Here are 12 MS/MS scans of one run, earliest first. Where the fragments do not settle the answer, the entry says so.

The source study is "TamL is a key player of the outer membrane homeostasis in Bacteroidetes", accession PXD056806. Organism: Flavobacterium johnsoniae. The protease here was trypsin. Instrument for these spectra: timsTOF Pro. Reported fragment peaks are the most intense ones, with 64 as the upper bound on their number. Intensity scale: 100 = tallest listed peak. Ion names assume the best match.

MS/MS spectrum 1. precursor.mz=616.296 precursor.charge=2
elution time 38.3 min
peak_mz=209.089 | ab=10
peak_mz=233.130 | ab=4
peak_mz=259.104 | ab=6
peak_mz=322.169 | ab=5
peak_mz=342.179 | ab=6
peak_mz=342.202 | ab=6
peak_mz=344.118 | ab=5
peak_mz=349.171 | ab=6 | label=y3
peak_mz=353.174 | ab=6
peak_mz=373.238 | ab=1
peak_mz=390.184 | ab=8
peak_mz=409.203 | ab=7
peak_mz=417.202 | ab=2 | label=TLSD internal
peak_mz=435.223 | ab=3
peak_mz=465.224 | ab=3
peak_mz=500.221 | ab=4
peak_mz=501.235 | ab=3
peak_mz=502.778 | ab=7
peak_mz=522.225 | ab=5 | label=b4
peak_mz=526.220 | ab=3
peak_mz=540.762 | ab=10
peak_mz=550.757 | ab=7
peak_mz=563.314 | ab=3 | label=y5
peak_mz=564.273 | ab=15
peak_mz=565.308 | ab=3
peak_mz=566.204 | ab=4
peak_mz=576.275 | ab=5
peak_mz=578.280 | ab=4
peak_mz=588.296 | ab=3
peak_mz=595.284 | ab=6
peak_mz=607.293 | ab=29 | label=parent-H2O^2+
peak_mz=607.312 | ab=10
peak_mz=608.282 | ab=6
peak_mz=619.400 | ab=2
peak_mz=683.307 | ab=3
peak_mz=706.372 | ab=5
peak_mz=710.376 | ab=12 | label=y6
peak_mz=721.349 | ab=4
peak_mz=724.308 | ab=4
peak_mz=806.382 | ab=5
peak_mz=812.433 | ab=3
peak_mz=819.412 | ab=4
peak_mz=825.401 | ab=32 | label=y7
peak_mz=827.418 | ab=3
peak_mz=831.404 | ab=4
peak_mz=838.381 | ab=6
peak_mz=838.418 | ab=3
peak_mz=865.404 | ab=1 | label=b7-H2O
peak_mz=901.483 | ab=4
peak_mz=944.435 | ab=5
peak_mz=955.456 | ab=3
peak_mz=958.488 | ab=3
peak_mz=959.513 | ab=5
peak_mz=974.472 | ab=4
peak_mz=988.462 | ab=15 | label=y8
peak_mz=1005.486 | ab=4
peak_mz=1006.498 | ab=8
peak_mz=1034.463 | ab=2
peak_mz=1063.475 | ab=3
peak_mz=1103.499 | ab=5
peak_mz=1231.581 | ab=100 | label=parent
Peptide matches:
1. DKYDFTLSDK: 0.99
Monoisotopic mass: 1230.5768 Da | Backbone bonds with an ion: 5 of 9

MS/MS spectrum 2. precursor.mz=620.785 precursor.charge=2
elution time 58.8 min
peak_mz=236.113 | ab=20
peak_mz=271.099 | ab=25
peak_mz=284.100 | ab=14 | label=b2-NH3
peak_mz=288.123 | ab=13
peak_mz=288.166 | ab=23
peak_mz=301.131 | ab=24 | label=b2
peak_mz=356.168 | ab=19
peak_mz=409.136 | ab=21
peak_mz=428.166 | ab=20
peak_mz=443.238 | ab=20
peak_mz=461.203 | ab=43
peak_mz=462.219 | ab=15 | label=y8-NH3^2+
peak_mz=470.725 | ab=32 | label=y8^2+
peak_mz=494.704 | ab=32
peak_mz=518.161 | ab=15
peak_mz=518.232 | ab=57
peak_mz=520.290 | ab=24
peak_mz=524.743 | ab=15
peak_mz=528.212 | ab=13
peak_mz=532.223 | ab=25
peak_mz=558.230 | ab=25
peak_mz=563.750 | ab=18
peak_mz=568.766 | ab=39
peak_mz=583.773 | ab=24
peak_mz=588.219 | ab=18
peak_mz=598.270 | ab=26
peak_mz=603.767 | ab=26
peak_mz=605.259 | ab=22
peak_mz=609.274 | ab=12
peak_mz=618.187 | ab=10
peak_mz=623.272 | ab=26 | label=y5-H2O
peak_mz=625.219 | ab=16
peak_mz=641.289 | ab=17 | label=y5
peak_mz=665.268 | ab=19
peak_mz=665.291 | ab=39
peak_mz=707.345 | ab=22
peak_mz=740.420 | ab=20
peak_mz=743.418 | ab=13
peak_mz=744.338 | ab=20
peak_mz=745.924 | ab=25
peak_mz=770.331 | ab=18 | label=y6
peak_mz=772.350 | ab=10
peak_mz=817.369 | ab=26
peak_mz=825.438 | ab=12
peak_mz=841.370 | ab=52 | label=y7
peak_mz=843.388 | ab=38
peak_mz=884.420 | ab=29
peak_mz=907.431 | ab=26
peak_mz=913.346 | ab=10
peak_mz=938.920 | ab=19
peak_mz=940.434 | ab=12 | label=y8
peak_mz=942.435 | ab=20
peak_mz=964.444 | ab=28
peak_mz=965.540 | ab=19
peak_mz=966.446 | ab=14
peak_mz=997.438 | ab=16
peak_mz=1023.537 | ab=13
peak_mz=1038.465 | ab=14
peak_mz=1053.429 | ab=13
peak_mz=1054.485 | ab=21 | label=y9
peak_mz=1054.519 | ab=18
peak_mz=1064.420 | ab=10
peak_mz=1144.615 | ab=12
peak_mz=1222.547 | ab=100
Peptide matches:
1. WNVAEESFMK: 0.90
Monoisotopic mass: 1239.5594 Da | Backbone bonds with an ion: 5 of 9

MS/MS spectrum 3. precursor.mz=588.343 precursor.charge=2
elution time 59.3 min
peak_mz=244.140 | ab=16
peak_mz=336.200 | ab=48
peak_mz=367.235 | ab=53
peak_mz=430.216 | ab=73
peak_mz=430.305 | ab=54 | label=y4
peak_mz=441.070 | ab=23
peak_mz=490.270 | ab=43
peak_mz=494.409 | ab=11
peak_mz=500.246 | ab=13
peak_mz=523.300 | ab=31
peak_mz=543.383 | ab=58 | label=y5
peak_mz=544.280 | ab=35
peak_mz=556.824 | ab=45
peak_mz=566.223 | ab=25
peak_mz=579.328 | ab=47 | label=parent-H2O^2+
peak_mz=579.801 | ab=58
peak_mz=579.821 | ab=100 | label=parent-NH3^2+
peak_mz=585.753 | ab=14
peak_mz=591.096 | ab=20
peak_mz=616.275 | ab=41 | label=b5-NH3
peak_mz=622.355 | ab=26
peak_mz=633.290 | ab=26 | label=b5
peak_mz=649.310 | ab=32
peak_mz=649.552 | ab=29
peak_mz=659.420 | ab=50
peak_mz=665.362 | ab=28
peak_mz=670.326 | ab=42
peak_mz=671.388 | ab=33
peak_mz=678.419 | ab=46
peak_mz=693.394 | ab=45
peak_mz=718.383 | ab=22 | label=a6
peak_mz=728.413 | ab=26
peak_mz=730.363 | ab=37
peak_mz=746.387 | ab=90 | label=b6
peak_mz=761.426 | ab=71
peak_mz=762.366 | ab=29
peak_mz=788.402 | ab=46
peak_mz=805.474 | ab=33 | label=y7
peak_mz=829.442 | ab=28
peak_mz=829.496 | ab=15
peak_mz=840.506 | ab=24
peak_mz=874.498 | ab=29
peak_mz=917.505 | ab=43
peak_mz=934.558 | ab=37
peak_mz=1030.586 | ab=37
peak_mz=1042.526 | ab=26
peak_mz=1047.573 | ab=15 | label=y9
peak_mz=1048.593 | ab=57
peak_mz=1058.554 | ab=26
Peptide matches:
1. KNQFDILGIK: 0.90
Monoisotopic mass: 1174.6710 Da | Backbone bonds with an ion: 4 of 9

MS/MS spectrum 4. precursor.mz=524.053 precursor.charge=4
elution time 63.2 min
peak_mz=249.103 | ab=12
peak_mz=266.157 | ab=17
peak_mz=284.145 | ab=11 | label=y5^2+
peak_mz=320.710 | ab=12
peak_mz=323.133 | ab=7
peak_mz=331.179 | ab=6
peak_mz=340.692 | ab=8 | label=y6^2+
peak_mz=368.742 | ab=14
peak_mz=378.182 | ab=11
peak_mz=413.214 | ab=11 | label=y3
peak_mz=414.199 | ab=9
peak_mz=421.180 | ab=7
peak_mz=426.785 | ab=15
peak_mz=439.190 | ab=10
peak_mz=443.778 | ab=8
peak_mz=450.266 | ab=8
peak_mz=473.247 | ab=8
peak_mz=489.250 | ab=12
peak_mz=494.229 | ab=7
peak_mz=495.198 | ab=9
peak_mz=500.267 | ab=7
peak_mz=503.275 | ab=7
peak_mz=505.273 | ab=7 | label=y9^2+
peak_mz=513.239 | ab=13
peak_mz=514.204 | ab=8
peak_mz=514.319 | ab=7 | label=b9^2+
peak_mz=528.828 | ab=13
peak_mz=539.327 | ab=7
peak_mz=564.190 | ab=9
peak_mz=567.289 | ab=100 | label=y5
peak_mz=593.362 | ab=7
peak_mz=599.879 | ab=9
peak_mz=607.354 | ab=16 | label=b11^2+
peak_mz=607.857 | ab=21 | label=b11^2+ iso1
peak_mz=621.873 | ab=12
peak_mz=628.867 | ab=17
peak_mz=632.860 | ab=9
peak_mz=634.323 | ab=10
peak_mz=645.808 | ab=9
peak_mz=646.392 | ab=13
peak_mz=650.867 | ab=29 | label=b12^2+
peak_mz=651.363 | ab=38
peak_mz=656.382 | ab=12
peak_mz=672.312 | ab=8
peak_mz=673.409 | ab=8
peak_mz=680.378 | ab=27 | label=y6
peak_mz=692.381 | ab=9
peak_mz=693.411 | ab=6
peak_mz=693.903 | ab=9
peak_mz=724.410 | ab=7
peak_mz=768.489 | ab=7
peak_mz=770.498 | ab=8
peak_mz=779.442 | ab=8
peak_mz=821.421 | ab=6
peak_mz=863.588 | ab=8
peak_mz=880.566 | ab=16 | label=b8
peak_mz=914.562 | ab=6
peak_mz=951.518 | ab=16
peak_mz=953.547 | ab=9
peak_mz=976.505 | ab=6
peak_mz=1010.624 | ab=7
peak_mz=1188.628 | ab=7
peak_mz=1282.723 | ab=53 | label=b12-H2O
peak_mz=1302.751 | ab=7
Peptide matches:
1. KNSKPLVIFGESILPGEHK: 0.90
Monoisotopic mass: 2092.1681 Da | Backbone bonds with an ion: 8 of 18

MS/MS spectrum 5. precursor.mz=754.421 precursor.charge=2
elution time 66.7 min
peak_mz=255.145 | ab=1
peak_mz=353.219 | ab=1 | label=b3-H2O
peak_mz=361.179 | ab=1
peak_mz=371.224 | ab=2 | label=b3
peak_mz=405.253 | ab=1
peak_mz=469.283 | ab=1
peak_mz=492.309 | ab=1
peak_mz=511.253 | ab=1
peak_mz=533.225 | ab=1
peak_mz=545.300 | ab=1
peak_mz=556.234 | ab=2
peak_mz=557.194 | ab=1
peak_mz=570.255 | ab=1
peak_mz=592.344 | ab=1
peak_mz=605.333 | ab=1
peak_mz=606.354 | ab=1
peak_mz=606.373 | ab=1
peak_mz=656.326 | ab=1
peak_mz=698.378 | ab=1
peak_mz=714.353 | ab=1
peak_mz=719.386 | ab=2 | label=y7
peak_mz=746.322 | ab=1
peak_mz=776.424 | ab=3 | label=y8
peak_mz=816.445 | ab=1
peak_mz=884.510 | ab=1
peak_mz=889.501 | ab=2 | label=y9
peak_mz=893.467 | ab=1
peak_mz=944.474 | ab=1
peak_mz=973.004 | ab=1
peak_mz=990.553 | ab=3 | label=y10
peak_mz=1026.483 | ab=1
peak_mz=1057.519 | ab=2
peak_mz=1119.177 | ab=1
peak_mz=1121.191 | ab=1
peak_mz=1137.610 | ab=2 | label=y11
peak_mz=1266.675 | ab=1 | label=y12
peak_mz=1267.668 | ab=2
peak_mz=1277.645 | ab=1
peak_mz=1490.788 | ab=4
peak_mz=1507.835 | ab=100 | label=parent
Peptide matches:
1. KIEFTIGDSLSGIK: 0.90
Monoisotopic mass: 1506.8294 Da | Backbone bonds with an ion: 6 of 13

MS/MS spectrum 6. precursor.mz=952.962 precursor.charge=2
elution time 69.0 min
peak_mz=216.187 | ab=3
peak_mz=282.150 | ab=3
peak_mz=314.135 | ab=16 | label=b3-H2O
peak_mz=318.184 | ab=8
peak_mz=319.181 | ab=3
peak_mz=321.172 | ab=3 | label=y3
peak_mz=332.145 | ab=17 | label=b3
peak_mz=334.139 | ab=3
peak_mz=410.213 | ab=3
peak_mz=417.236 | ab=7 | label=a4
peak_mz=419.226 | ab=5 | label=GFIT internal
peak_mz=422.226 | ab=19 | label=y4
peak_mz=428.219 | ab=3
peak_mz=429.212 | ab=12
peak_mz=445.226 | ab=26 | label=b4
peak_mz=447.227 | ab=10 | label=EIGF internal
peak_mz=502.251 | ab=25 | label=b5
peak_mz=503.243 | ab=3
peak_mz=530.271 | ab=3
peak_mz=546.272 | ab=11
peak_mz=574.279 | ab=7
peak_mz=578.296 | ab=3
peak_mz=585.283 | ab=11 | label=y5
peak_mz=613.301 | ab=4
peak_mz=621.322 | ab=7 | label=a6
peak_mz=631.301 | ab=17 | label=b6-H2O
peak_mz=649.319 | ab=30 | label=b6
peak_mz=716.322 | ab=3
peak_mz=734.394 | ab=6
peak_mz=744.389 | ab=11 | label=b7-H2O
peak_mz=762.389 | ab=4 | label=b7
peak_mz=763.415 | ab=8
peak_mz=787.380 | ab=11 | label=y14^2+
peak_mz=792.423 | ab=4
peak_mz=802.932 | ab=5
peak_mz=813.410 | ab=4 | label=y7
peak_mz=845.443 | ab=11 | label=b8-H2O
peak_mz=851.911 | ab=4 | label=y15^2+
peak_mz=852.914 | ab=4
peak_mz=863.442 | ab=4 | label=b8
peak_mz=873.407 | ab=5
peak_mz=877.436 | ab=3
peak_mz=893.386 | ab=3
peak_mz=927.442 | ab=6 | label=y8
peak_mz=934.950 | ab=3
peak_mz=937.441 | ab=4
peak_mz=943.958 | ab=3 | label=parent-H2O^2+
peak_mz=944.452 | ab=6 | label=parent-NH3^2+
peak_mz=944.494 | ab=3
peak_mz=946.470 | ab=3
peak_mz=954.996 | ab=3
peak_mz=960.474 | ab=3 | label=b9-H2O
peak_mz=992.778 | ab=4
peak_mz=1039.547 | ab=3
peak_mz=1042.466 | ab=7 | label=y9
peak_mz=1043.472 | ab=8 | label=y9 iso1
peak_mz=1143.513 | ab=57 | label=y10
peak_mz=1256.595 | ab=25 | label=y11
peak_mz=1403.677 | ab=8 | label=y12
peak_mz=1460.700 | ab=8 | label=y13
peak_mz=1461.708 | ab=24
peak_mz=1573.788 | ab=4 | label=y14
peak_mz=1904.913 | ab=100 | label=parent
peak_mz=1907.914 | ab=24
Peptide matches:
1. TTEIGFITDNDLYTSSK: 0.99
Monoisotopic mass: 1903.9051 Da | Backbone bonds with an ion: 12 of 16

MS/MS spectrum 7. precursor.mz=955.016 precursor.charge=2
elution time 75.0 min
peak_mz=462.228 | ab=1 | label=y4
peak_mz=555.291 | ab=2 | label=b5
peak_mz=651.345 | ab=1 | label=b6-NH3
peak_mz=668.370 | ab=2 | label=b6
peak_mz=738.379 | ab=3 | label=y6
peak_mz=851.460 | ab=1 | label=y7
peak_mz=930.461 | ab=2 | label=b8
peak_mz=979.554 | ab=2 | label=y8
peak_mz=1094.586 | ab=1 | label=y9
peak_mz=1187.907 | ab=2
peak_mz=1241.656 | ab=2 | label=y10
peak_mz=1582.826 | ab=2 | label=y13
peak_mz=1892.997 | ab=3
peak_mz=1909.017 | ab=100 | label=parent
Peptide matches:
1. LNVNNLFDKIYIAESR: 0.90
Monoisotopic mass: 1908.0105 Da | Backbone bonds with an ion: 8 of 15

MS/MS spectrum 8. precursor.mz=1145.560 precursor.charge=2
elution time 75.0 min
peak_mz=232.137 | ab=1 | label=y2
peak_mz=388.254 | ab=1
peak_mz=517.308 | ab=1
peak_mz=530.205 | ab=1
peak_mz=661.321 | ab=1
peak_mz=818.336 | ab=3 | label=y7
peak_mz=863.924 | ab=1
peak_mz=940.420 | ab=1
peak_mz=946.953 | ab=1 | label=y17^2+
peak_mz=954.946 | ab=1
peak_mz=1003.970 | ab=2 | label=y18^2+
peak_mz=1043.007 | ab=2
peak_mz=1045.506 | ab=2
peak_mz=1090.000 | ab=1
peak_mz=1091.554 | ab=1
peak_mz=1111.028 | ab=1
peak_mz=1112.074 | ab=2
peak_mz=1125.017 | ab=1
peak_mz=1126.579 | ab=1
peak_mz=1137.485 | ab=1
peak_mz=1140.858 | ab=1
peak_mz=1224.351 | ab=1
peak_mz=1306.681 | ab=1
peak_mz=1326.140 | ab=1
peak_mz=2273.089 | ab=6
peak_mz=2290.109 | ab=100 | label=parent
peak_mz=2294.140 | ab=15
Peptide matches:
1. GIINFSNSINADIIGMC(+57.02)THGR: 0.60

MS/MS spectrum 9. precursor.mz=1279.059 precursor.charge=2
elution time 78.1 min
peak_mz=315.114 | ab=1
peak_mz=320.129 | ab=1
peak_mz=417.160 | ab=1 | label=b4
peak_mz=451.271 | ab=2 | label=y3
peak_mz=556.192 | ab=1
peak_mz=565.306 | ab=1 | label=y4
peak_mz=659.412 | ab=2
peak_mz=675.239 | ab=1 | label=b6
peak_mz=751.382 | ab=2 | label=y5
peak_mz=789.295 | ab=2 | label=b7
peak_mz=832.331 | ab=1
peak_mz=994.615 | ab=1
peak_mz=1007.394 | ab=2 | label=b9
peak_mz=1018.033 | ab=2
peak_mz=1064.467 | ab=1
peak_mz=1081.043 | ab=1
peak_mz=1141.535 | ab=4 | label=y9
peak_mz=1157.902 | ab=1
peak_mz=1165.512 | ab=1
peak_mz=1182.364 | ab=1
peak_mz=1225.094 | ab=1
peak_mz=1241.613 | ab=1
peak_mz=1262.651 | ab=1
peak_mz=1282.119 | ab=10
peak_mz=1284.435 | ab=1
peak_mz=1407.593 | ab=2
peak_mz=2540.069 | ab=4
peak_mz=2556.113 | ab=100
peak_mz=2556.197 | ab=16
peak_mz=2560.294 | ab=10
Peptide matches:
1. NNMGEENAFFYVSSSEWNLYR: 0.90
Monoisotopic mass: 2556.1016 Da | Backbone bonds with an ion: 8 of 20

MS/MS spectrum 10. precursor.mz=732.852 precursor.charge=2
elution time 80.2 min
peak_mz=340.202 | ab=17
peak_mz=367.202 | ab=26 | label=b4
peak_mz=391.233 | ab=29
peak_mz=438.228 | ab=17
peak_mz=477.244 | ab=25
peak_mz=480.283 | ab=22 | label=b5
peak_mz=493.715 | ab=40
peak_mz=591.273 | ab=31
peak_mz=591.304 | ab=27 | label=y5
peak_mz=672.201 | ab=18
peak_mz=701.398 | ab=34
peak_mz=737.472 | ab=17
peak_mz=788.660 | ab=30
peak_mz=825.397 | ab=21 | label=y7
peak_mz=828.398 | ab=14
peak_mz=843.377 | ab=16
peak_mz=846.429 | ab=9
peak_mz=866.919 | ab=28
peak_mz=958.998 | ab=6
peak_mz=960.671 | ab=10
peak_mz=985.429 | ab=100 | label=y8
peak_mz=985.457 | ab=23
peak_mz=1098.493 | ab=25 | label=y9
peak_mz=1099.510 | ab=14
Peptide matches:
1. (-17.03)-QGVVLC(+57.02)SFGDMIR: 0.90
Monoisotopic mass: 1463.6901 Da | Backbone bonds with an ion: 4 of 12

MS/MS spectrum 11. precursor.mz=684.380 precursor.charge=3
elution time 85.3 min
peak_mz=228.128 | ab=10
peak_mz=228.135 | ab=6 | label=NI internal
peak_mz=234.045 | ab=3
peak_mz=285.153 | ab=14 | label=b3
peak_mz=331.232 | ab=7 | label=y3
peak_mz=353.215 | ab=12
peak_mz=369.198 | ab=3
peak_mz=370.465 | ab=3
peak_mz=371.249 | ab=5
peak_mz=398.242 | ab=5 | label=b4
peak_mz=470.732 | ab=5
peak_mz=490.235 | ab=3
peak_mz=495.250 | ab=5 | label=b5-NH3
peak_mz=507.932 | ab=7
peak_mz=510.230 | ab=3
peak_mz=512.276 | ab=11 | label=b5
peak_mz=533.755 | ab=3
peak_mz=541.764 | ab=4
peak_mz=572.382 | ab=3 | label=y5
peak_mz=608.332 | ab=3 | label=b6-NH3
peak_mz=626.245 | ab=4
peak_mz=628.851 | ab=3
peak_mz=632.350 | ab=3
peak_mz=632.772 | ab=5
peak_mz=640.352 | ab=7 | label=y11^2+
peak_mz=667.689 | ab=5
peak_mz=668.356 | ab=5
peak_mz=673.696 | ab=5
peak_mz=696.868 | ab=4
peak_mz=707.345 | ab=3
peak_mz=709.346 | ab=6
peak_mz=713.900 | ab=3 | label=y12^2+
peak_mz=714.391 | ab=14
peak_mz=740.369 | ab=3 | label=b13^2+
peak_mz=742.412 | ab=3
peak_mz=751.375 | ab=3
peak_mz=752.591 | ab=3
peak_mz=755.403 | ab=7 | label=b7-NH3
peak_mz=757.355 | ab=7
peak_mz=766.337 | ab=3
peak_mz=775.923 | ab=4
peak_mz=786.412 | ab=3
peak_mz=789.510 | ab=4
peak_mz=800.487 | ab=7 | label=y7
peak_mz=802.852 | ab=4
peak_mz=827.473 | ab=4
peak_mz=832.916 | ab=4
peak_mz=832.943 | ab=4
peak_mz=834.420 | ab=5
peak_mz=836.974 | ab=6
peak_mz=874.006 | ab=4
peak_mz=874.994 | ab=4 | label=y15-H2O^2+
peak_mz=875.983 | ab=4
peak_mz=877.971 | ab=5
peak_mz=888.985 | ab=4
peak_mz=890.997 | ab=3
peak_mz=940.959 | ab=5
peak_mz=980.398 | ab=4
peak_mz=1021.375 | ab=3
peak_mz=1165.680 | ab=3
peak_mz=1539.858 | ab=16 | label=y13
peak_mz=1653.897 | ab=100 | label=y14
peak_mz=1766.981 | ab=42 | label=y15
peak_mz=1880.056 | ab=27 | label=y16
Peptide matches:
1. GNIINLFDHLNDLLQIAK: 0.99
Monoisotopic mass: 2050.1211 Da | Backbone bonds with an ion: 9 of 17

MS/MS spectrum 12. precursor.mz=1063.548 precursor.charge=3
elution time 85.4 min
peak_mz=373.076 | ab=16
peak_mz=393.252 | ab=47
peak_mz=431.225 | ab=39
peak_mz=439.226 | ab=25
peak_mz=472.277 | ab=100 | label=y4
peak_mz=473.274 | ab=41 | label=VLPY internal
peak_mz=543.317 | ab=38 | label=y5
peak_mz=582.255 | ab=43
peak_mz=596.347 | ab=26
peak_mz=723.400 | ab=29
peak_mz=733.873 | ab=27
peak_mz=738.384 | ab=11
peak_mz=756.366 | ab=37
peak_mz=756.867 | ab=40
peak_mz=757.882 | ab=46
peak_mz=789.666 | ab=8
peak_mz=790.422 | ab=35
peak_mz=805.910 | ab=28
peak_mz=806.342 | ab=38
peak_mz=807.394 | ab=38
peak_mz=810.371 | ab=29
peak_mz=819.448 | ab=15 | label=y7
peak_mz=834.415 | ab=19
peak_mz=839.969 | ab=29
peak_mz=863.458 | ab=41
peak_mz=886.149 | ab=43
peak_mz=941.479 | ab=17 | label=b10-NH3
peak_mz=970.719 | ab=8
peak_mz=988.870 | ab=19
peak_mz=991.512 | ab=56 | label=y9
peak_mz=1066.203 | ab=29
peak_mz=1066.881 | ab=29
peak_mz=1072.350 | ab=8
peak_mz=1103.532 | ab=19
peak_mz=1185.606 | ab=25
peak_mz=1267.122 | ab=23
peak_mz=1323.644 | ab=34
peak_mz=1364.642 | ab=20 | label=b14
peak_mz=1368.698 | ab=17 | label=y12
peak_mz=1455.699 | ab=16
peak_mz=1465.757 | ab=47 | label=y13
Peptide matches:
1. LGASALM(+15.99)QGLADGYFVLPYTIGDYLAPDIK: 0.60